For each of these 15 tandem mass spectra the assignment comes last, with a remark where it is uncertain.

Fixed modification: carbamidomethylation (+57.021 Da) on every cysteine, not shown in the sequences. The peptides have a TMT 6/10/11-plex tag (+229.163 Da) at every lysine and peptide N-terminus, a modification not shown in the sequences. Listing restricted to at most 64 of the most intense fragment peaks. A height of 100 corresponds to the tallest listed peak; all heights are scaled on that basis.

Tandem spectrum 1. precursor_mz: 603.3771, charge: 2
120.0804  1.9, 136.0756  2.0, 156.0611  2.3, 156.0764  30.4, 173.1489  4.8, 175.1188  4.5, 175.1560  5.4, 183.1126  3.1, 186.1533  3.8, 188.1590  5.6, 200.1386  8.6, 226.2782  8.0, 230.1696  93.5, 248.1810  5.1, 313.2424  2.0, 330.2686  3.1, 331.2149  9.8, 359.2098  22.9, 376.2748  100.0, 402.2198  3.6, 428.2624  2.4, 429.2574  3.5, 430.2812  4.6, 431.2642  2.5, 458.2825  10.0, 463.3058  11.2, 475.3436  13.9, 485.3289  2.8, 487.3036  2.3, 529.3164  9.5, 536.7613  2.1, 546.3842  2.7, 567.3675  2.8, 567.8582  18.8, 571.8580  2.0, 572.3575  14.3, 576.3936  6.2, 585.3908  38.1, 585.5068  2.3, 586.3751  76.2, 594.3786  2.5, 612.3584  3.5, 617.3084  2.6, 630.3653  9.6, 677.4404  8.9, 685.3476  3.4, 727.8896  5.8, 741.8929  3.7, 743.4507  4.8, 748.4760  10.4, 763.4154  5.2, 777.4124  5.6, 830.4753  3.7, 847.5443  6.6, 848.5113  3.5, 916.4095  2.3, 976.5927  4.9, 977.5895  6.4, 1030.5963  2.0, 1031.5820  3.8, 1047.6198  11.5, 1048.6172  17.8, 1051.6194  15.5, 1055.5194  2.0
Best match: EVATLSK, probability 90%
Bonds covered: 6 of 6 | Protein: Probable ATP-dependent RNA helicase DHX34 (DHX34, Q14147)
Assignments:
ion	m/z
y1	376.2748
whole tag	230.1696
b1	359.2098
y2	463.3058
y5	748.4760
b2	458.2825
a1	331.2149
b4	630.3653
b3	529.3164
y4	677.4404
y6	847.5443
y3	576.3936
b5	743.4507
a2	430.2812
b6	830.4753
b4-H2O	612.3584
p-H2O++	594.3786

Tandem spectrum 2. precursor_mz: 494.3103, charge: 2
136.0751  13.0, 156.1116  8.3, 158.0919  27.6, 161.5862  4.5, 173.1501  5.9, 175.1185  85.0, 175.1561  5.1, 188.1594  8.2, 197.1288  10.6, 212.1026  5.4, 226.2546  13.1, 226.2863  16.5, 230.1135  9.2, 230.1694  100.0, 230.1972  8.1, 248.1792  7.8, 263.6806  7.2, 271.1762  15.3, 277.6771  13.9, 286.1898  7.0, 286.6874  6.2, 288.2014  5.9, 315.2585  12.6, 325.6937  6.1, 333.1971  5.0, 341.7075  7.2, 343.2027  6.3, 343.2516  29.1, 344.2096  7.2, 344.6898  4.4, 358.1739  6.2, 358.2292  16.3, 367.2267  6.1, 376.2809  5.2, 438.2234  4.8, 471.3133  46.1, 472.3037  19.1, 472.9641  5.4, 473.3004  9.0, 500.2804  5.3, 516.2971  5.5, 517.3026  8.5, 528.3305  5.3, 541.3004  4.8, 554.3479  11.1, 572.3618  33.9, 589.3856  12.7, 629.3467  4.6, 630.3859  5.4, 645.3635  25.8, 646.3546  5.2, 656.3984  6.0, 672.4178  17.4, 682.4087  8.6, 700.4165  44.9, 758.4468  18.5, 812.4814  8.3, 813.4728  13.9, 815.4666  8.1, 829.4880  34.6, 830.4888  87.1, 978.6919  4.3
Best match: unidentified

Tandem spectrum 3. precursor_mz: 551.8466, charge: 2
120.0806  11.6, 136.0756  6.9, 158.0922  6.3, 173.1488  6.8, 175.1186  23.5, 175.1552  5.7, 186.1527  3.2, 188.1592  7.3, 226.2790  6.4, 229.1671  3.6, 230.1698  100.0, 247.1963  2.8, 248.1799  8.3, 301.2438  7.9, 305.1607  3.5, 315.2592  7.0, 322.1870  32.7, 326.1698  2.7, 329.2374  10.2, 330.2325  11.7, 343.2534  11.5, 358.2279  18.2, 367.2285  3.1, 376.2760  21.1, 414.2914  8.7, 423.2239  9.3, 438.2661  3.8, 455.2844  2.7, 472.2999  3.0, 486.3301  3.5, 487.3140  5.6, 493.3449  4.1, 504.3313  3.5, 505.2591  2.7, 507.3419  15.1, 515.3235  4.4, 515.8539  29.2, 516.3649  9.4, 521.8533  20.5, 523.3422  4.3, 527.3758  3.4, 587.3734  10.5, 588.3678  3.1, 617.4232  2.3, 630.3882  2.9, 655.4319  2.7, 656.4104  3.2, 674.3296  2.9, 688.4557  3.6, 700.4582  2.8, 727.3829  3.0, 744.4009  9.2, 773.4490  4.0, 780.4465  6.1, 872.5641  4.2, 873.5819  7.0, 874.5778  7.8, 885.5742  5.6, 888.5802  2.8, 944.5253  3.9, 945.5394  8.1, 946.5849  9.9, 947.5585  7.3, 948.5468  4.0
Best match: unidentified

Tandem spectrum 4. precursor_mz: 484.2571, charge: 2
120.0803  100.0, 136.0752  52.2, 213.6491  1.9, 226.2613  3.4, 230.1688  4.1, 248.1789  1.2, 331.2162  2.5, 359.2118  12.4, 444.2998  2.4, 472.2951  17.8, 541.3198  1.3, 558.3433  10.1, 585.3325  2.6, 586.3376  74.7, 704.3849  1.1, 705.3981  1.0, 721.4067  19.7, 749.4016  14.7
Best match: no reliable match

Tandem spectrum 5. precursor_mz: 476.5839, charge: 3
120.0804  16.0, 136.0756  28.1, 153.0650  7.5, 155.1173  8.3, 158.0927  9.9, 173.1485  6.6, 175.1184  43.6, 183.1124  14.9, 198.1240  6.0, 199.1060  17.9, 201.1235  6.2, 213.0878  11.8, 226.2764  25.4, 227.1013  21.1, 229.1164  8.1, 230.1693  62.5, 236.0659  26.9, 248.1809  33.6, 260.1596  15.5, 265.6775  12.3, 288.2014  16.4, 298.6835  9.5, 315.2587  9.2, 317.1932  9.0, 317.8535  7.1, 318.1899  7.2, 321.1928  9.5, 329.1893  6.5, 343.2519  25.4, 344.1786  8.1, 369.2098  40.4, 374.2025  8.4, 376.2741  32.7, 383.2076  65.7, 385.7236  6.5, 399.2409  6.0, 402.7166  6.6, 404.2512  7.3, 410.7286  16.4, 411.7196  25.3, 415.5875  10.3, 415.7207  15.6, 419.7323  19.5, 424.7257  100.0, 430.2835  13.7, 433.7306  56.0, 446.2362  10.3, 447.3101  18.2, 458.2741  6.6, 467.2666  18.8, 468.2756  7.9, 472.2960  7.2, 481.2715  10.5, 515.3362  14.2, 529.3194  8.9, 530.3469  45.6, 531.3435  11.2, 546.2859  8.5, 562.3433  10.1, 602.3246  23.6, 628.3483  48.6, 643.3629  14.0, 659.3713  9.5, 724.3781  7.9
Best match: no confident match

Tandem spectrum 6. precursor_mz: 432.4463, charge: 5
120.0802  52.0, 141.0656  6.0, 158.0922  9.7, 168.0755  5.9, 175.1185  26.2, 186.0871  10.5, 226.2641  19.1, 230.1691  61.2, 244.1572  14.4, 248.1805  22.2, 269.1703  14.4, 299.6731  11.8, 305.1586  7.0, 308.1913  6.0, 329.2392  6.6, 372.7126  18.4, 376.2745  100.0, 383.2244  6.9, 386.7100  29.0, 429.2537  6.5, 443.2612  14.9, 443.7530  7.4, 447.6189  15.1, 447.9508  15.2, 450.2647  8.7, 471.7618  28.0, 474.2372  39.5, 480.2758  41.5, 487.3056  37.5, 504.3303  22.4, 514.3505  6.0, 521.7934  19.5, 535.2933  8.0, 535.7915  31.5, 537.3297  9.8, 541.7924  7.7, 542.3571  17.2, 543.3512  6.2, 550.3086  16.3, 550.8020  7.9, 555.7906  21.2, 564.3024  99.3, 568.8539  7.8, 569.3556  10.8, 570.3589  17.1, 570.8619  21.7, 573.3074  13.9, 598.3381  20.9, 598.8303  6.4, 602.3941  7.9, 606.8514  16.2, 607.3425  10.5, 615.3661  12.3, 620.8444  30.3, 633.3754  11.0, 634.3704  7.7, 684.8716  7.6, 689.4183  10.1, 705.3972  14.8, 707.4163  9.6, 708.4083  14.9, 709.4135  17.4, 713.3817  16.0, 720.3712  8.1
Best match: unassigned

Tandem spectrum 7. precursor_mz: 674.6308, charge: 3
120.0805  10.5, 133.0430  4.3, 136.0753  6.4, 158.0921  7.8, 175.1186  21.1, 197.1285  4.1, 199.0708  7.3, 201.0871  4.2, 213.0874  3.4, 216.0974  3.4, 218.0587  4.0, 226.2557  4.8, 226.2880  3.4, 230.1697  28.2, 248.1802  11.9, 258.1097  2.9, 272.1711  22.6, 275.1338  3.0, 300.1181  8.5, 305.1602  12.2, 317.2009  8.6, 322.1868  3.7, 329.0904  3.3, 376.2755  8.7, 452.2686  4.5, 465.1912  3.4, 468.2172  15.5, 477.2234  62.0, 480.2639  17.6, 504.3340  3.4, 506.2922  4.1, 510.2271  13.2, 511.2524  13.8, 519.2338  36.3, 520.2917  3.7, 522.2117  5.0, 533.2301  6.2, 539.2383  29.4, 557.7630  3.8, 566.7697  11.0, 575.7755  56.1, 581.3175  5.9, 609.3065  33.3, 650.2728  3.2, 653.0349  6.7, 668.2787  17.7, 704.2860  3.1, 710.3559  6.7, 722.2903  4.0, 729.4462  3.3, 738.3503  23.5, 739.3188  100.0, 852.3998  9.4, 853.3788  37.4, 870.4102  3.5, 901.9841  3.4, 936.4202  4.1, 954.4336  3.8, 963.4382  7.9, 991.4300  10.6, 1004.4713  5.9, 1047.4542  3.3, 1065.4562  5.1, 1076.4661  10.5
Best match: no peptide assigned

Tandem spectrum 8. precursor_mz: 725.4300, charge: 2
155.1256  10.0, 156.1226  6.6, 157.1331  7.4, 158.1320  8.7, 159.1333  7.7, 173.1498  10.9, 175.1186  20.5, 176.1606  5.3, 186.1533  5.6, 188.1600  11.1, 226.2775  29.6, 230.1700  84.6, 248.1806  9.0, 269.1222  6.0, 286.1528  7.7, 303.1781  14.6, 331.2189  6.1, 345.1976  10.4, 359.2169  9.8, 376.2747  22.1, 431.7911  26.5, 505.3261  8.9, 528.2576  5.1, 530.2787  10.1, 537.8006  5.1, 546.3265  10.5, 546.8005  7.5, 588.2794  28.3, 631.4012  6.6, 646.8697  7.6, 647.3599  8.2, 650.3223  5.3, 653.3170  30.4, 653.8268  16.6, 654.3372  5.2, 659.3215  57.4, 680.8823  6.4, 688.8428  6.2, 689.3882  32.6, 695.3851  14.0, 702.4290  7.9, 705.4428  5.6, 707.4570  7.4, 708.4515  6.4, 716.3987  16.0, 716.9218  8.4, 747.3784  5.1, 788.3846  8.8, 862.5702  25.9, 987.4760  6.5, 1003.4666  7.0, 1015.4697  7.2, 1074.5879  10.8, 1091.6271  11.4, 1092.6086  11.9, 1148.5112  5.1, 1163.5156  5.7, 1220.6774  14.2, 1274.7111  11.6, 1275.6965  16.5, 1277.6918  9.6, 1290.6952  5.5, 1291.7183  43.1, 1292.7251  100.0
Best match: unassigned

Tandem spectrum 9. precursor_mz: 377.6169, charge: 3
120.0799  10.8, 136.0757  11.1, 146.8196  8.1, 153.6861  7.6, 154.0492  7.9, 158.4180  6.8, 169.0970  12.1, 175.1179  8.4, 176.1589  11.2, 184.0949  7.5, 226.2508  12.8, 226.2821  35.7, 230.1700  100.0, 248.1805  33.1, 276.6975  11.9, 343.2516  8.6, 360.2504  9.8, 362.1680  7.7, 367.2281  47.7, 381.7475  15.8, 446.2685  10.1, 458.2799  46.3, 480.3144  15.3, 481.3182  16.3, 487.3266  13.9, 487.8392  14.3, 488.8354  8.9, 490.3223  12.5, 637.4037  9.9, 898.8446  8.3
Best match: not identified

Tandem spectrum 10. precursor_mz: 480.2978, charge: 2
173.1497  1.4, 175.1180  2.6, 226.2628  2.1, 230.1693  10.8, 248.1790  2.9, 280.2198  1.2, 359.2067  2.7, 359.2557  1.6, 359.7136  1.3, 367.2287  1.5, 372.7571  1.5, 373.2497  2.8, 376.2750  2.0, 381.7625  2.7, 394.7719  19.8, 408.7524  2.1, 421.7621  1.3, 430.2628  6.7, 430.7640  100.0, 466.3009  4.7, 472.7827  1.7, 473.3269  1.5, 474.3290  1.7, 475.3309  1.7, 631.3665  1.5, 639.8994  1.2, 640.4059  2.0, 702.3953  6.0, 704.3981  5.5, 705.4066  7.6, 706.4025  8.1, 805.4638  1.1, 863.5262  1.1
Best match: not identified

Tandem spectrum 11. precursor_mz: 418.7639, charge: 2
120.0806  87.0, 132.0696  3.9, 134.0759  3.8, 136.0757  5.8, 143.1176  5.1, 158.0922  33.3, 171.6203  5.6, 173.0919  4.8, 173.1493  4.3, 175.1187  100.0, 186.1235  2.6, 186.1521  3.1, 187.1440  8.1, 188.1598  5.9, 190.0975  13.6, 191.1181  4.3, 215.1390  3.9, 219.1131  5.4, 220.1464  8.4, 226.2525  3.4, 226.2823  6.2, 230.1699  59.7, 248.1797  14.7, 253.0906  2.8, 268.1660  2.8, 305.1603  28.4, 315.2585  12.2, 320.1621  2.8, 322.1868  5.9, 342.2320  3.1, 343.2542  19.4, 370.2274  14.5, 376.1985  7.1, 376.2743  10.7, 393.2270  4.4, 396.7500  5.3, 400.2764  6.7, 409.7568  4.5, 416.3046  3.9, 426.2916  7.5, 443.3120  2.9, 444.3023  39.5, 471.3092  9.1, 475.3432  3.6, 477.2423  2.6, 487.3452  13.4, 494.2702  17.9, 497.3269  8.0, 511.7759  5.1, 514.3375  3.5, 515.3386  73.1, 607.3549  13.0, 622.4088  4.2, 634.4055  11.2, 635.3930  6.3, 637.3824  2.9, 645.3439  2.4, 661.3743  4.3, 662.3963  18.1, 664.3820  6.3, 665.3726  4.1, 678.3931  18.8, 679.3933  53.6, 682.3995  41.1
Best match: not identified

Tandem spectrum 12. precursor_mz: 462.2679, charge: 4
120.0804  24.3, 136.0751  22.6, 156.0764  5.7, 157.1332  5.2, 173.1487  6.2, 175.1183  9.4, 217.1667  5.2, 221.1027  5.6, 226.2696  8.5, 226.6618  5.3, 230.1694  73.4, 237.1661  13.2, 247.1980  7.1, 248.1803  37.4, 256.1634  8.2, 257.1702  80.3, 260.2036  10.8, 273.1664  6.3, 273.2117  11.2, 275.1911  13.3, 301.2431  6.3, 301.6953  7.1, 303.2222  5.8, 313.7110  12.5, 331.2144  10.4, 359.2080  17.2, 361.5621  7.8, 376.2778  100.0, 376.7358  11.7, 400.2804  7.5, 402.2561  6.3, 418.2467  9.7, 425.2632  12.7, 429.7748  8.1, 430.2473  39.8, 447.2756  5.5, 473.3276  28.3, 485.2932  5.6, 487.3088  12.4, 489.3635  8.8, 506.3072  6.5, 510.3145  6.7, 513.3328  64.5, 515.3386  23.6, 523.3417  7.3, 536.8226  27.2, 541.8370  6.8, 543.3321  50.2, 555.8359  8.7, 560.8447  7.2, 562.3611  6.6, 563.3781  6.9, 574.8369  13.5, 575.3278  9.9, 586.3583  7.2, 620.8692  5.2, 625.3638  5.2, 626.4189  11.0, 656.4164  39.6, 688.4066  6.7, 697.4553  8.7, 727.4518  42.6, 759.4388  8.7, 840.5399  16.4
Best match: AFPMLCSLALHK, probability 25%
Assignments:
ion	m/z
y1	376.2778
y2++	257.1702
whole tag	230.1694
y2	513.3328
immonium F	120.0804
y3++	313.7110
a1	273.2117
y3	626.4189
y4	697.4553

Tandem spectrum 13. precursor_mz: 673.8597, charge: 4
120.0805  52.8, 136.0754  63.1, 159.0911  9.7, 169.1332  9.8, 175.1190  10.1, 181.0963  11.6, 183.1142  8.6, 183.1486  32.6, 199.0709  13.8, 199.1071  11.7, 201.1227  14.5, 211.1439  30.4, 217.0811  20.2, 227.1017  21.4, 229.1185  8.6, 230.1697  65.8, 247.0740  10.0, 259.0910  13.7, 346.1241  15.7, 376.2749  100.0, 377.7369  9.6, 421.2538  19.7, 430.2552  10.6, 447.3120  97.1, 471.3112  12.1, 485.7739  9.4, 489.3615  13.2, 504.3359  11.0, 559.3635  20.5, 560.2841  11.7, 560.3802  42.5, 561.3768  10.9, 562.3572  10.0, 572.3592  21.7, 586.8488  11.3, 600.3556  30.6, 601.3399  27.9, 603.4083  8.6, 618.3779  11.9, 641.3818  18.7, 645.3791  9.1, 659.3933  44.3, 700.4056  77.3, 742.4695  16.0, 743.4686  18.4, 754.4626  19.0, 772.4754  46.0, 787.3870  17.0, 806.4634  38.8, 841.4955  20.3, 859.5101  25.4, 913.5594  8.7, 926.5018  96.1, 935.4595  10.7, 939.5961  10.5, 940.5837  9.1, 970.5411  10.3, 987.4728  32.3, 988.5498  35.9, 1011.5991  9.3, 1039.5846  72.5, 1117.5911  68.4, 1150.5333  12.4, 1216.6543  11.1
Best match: unidentified

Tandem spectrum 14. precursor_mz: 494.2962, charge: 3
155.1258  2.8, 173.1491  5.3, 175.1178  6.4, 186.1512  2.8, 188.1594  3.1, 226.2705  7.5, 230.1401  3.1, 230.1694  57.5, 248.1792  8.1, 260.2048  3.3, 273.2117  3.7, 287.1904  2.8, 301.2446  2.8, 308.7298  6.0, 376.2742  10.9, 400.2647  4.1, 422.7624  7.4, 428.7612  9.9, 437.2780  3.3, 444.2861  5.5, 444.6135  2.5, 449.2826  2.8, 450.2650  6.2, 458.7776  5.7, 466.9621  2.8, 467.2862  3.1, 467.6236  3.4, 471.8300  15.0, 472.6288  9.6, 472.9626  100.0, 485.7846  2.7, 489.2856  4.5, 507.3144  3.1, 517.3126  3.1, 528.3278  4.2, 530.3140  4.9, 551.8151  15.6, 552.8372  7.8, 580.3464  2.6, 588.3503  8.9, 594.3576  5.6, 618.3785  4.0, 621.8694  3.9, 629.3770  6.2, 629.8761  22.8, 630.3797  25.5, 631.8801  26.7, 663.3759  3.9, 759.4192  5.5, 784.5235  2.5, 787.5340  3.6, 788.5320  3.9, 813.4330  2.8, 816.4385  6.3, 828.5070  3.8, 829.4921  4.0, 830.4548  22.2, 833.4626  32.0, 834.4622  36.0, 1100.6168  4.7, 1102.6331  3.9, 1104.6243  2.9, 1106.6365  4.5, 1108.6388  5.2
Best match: no reliable match

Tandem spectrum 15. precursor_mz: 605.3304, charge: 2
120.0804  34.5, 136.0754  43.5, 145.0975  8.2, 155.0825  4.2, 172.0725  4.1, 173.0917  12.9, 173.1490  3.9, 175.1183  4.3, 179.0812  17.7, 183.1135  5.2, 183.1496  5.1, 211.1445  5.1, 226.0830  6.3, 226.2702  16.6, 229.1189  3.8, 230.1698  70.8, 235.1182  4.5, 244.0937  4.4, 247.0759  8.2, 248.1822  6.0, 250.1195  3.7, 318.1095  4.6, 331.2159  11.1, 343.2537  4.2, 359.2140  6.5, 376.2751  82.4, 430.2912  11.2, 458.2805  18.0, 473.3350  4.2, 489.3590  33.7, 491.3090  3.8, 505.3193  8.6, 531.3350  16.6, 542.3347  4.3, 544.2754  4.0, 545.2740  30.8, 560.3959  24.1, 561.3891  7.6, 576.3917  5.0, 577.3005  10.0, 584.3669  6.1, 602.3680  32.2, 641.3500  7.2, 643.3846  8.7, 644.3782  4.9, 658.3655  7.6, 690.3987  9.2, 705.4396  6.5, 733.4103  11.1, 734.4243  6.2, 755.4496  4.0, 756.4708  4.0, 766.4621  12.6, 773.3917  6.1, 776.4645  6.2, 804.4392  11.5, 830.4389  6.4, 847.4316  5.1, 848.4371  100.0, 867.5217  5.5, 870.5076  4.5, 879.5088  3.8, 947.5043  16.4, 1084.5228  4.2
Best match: not identified

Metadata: The analysed material came from Homo sapiens. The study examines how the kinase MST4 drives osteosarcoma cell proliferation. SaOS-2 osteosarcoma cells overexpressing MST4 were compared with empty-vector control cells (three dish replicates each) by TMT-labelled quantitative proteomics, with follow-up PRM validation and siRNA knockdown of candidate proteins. Conditions of this sample: strain: SaOS-2; material: osteosarcoma cells; tmt mix: MST4 overexpression and empty vector control, three replicates each. Digestion enzyme: trypsin. Acquired on Orbitrap Fusion with HCD.